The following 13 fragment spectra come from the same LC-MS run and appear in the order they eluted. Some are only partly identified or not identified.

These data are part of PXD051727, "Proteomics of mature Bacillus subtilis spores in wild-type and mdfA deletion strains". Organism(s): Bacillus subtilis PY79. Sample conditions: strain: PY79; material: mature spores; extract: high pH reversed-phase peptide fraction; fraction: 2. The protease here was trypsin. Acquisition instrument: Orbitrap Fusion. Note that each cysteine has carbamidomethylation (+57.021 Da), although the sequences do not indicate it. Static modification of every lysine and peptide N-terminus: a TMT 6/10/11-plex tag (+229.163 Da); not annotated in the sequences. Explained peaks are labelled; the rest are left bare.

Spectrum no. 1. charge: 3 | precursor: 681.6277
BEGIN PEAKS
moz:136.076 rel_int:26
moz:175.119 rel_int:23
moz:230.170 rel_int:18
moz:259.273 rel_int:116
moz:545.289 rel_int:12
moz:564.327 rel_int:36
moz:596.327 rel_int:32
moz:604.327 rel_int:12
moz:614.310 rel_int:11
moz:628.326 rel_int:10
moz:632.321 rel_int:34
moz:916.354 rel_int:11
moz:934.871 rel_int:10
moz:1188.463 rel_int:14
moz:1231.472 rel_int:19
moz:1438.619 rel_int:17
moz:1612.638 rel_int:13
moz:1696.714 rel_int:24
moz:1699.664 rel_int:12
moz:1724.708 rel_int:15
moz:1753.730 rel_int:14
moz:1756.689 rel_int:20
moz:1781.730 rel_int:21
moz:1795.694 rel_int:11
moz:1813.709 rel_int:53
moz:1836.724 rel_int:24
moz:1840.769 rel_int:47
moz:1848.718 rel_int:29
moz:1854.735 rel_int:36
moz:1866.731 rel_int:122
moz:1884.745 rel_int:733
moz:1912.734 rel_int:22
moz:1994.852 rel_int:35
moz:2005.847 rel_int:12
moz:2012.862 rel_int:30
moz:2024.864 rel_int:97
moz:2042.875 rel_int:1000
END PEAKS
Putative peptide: none found

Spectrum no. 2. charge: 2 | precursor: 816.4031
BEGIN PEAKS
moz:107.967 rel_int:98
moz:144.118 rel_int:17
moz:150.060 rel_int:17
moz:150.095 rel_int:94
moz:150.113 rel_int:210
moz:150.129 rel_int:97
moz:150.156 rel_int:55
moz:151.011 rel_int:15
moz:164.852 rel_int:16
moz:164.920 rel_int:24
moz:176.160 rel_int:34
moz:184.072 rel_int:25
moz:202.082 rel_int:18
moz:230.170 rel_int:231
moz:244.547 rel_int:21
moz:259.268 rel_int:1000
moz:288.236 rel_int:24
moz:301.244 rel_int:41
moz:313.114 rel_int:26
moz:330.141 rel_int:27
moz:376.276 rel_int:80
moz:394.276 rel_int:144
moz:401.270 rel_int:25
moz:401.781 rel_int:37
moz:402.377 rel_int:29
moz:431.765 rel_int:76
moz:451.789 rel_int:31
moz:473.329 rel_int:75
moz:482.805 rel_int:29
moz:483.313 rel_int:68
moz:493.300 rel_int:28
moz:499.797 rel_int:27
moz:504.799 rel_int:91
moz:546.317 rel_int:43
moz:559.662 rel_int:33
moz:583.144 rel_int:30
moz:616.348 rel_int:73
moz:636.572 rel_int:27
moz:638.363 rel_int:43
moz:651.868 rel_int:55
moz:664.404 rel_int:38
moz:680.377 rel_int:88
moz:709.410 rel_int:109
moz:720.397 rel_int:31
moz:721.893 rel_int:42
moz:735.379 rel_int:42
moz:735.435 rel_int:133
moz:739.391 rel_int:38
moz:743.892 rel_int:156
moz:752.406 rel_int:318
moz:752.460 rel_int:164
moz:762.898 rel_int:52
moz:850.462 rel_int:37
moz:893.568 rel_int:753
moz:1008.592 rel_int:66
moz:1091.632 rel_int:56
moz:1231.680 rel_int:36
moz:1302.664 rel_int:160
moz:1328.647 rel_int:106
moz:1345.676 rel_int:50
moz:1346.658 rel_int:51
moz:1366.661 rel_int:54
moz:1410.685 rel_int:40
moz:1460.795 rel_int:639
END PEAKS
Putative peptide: none found

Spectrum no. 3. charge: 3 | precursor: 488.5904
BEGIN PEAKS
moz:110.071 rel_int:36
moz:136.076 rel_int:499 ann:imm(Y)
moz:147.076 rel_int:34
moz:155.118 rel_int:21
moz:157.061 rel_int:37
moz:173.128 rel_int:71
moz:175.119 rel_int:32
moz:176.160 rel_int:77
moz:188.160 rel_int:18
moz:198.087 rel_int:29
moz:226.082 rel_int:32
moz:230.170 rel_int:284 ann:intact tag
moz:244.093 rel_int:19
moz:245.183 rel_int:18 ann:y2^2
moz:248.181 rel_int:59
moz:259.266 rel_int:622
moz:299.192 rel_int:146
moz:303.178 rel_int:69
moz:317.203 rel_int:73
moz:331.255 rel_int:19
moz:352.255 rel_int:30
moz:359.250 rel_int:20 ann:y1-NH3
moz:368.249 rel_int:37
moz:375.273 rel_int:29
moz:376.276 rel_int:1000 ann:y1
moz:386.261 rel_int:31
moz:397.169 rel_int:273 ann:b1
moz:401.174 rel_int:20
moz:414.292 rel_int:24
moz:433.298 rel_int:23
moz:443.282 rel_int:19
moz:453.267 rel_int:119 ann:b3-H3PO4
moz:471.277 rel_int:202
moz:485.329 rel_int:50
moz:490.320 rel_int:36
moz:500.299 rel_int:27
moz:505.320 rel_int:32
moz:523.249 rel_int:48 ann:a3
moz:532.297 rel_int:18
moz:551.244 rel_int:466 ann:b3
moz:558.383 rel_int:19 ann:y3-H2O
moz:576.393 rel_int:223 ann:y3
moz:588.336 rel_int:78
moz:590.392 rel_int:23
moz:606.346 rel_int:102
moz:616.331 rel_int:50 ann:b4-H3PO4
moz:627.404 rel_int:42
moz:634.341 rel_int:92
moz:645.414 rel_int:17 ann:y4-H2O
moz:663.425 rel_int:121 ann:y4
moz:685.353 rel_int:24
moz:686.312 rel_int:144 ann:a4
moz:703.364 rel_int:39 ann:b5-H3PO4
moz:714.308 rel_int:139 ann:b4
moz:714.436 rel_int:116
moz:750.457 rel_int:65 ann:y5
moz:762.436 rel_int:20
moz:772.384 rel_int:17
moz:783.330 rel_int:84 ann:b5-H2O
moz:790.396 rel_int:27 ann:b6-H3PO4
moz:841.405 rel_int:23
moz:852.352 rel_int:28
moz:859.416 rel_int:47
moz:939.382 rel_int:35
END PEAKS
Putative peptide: S(+79.97)PGYSSSIK
Confidence in the match: 0.99
Formula: C56[13C]8H105N12[15N]2O22P; Cleavages seen: 7 of 8; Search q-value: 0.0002; Source protein: Spore coat protein B (cotB, P07789)

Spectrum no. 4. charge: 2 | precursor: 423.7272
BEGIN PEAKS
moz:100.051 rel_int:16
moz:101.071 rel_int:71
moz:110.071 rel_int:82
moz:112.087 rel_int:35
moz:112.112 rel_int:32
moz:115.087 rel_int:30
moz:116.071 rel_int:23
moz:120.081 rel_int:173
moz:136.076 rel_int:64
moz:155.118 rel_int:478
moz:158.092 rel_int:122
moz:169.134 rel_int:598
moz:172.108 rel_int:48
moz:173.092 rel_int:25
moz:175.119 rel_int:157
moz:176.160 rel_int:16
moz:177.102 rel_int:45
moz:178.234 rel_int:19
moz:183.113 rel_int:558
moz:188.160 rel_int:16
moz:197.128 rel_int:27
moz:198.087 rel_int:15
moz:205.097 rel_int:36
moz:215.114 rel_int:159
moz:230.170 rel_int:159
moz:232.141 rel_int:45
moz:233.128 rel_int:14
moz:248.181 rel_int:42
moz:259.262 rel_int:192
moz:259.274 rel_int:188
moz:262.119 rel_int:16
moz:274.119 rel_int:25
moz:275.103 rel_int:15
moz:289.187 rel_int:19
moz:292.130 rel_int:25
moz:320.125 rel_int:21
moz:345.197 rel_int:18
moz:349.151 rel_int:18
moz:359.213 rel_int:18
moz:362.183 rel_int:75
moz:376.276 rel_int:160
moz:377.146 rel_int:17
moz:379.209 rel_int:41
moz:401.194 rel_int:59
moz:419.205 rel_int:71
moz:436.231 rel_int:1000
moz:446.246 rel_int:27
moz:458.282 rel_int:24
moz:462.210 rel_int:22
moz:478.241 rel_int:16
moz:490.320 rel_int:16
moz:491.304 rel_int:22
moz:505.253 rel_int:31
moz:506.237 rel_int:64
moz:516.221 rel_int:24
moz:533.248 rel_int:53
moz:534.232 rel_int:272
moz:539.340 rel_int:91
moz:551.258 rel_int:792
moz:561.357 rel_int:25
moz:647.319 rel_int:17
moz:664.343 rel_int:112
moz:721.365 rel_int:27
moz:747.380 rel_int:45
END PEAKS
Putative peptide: none found

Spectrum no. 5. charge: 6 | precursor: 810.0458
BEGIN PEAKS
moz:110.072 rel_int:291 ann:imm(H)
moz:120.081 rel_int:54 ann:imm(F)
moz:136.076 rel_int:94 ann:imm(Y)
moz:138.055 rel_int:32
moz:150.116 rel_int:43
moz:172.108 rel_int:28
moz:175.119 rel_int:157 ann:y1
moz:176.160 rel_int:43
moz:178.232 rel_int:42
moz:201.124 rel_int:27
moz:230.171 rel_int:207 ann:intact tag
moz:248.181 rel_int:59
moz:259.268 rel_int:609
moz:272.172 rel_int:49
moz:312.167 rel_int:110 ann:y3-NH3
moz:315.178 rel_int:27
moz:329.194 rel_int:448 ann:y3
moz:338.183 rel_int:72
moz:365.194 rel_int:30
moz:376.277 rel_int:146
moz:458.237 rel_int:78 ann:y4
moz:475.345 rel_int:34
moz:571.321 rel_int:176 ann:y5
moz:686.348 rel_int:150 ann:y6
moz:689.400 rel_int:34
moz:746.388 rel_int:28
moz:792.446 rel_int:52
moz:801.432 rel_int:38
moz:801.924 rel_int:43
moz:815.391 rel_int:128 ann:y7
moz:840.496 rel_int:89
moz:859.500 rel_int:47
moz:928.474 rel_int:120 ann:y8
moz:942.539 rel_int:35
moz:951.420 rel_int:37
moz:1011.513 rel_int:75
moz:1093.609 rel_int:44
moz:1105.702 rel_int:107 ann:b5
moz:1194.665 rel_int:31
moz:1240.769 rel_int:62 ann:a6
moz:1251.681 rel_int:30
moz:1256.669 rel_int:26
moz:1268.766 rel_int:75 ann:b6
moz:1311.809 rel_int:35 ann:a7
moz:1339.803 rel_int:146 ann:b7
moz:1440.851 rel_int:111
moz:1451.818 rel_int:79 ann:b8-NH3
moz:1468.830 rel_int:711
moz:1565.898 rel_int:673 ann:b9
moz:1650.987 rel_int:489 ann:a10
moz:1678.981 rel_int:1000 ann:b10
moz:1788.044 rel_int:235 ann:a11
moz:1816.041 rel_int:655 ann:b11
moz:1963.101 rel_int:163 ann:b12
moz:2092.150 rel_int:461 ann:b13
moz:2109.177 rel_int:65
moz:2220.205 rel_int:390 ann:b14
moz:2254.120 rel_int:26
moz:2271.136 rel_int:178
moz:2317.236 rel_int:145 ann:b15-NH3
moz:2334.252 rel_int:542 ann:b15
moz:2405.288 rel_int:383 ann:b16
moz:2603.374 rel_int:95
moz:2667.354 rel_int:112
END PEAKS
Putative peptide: KRQPHYAEPIHFEQNAMNVMDDNT(+79.97)MMEMLEDLEPGR
Confidence in the match: 0.99
Formula: C198[13C]8H323N54[15N]2O67PS5; Cleavages seen: 18 of 35; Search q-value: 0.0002; Source protein: Uncharacterized protein YhcM (yhcM, P54597)

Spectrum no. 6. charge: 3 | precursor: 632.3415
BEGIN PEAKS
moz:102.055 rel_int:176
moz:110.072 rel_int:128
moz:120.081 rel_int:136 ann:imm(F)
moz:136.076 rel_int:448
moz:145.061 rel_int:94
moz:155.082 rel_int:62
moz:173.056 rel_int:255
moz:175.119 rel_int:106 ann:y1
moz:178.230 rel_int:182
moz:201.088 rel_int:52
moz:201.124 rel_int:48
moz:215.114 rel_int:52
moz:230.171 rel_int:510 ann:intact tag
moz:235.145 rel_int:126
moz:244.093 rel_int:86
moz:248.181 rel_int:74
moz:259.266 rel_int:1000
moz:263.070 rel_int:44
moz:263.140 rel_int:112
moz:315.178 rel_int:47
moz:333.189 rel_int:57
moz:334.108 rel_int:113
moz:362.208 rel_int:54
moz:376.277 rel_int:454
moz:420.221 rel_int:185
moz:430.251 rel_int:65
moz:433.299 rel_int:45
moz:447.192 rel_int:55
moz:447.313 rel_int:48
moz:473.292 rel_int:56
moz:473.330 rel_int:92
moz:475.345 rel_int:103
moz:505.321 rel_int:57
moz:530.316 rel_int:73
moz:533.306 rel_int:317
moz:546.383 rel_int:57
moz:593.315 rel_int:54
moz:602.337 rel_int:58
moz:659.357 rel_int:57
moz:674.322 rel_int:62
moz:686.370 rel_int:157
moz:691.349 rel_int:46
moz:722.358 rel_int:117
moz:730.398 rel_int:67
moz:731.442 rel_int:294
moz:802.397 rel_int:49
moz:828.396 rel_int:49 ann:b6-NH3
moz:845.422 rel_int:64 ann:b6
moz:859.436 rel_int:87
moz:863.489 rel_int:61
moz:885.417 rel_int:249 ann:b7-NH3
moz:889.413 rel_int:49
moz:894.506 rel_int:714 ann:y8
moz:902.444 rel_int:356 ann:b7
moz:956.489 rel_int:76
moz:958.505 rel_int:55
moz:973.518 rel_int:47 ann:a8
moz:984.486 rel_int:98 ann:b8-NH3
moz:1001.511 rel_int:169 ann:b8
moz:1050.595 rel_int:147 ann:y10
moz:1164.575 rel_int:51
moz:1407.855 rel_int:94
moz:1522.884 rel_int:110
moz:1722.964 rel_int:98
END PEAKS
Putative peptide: VTDQDGGVIAFSTVTR
Confidence in the match: 0.55

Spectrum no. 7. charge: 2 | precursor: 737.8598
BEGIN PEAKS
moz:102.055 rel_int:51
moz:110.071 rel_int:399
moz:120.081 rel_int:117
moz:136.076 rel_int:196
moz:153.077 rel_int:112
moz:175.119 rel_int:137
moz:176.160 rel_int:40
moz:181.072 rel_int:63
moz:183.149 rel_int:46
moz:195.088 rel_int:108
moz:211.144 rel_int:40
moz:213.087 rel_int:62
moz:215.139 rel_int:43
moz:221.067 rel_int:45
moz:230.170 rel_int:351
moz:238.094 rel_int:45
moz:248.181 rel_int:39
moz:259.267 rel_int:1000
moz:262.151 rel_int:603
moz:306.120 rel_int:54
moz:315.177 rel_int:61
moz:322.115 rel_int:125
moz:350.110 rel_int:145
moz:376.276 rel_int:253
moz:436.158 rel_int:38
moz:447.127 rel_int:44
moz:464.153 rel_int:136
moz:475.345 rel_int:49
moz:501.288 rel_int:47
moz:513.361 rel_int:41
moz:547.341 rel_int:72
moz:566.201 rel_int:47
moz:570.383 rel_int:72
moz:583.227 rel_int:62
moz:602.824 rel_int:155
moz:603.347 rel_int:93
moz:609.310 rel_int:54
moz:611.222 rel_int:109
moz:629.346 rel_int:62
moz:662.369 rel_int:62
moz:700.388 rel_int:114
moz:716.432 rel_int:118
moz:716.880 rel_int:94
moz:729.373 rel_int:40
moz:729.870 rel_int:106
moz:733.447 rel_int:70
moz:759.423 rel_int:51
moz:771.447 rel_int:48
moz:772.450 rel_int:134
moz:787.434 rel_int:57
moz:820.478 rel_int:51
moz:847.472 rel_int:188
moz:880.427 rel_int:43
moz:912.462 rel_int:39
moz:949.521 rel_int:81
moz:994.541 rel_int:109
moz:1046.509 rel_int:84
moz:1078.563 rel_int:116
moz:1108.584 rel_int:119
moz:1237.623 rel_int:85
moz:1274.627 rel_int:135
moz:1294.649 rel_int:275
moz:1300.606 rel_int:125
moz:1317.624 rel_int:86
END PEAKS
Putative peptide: no confident match

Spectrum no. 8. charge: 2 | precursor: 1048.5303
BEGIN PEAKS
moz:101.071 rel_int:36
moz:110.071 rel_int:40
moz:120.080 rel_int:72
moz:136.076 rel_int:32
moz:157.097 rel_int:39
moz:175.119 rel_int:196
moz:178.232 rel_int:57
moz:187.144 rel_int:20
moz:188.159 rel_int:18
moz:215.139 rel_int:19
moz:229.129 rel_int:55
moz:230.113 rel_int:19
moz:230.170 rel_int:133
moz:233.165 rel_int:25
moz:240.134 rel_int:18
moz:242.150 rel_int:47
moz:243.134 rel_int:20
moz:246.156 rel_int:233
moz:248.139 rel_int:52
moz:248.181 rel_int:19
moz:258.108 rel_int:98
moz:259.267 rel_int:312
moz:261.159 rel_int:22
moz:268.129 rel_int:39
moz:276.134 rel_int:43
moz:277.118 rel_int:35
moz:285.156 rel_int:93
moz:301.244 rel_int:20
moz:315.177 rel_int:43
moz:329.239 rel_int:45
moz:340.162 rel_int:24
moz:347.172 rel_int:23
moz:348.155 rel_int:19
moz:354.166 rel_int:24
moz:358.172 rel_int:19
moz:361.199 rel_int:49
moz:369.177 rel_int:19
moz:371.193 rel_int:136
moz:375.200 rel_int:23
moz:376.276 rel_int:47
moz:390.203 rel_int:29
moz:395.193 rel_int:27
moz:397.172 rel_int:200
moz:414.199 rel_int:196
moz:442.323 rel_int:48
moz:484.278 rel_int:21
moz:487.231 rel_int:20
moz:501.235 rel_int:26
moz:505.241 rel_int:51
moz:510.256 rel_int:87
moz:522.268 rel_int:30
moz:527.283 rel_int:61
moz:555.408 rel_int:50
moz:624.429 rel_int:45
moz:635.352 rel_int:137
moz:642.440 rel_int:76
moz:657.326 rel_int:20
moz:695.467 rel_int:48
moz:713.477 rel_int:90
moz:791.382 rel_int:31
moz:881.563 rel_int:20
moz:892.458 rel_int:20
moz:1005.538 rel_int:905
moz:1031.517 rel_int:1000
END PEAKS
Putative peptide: unassigned

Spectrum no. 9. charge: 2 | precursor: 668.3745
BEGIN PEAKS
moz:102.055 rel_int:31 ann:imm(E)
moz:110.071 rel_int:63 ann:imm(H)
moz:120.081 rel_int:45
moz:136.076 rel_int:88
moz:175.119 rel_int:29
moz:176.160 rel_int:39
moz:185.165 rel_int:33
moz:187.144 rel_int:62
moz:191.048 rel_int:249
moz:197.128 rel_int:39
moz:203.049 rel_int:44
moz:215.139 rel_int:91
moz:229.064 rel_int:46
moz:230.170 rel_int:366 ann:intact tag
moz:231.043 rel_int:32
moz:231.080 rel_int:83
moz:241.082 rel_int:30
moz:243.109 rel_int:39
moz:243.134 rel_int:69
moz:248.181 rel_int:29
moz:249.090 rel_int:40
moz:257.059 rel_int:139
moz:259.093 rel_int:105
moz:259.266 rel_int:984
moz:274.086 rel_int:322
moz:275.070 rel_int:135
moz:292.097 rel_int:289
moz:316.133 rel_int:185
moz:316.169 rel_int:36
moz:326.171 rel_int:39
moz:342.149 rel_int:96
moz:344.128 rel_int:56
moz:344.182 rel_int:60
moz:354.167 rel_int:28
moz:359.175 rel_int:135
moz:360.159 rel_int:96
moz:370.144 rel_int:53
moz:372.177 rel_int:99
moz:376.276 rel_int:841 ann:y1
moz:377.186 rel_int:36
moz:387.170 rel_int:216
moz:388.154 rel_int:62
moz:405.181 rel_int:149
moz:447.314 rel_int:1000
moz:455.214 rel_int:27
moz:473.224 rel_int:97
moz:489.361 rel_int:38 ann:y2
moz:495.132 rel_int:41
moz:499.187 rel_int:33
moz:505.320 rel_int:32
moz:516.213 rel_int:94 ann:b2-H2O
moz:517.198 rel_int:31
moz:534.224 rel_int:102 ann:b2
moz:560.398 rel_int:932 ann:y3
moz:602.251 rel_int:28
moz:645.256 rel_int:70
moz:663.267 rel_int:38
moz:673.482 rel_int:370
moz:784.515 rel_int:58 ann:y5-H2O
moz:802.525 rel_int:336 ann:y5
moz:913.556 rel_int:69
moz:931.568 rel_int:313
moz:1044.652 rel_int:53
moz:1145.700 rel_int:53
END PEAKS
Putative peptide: S(+79.97)HIEALK
Confidence in the match: 0.30
Also possible: S(+79.97)HEIALK, 0.05

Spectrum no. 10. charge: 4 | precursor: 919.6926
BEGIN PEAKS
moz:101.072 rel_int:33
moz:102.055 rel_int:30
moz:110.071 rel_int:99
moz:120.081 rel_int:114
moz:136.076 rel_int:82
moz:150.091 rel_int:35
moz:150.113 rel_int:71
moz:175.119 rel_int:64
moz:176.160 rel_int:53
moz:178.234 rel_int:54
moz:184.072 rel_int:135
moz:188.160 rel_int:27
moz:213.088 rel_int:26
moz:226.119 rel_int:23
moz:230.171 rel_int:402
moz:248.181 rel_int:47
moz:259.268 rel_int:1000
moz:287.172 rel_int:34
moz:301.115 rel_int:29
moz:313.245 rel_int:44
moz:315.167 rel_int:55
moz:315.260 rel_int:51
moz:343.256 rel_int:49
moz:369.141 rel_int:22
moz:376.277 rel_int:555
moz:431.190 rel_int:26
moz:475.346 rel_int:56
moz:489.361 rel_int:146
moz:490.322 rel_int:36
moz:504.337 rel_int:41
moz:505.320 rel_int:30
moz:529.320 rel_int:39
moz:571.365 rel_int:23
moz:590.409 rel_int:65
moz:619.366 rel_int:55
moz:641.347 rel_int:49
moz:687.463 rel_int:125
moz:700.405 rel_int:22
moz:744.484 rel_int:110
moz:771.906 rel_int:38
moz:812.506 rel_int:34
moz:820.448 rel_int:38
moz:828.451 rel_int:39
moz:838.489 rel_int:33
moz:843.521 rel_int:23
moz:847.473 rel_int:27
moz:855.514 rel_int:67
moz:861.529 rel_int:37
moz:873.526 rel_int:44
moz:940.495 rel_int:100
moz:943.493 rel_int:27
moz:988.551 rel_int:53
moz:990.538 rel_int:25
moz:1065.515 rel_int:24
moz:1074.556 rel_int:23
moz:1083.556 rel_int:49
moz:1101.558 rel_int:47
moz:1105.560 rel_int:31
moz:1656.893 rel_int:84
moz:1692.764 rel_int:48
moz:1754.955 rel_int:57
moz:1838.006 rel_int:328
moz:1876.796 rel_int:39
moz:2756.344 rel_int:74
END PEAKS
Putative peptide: unidentified

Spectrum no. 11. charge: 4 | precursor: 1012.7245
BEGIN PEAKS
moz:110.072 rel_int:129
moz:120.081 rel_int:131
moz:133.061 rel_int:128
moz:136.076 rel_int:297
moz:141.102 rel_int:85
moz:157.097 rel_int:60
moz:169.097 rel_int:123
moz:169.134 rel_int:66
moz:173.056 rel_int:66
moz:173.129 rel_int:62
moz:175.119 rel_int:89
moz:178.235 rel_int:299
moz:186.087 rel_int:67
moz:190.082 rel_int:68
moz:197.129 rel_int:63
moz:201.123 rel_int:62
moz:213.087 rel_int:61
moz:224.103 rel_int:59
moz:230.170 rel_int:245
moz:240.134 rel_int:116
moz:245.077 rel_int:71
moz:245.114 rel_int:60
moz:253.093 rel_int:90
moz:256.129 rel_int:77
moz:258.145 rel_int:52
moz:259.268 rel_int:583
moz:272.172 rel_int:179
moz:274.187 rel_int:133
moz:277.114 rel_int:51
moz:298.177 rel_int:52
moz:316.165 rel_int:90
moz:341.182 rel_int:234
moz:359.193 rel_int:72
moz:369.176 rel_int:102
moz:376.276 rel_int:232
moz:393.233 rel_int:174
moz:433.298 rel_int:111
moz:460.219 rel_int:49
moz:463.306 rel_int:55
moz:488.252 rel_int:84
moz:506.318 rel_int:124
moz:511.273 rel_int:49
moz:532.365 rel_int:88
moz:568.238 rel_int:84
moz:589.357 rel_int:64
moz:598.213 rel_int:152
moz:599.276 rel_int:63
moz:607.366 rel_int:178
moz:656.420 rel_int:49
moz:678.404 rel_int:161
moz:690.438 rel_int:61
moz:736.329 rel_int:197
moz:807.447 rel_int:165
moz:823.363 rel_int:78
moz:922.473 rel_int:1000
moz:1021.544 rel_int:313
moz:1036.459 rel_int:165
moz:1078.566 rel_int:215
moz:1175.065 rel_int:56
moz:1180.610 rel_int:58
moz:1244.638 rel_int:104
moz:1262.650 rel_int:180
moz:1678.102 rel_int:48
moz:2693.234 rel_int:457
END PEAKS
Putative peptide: no peptide assigned

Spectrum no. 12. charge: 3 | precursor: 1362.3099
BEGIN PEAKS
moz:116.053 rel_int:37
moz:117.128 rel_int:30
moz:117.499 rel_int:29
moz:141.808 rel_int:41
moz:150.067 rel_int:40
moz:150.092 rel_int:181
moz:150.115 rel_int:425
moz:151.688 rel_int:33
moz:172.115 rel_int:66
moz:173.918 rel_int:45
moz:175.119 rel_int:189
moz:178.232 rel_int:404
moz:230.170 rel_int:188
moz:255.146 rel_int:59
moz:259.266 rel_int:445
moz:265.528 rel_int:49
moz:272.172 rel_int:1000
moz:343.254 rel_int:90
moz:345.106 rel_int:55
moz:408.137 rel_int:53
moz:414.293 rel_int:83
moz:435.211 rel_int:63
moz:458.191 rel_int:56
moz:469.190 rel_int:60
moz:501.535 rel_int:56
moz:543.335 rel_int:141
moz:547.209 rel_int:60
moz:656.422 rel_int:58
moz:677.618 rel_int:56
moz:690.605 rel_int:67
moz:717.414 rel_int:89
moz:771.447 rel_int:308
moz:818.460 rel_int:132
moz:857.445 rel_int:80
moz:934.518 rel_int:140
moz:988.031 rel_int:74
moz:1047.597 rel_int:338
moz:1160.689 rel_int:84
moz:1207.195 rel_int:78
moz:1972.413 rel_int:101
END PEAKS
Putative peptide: unknown

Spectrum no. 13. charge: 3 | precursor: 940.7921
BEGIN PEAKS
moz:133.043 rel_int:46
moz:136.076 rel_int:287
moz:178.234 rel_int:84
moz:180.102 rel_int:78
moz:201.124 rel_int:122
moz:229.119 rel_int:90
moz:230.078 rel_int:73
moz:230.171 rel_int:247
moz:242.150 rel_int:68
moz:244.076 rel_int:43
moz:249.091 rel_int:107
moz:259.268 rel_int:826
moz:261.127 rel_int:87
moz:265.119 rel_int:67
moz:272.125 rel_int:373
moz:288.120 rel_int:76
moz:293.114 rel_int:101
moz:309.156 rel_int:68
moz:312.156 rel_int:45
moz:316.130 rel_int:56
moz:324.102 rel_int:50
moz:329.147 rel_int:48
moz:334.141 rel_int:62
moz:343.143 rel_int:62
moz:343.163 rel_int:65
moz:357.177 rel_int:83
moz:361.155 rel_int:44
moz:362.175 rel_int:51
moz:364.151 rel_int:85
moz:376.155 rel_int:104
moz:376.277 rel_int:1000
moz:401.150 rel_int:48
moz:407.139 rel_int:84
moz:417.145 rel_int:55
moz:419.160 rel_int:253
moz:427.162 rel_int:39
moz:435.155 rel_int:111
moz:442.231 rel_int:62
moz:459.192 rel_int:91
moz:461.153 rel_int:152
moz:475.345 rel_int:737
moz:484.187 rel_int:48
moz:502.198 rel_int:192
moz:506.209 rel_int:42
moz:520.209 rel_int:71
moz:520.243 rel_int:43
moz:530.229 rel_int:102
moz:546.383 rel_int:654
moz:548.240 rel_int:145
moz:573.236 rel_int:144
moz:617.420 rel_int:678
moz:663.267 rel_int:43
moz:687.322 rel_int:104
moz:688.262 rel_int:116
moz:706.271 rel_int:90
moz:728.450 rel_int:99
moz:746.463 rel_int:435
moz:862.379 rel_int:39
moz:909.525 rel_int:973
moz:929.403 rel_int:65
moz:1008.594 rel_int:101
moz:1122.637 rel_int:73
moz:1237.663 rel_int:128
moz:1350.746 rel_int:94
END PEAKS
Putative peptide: no peptide assigned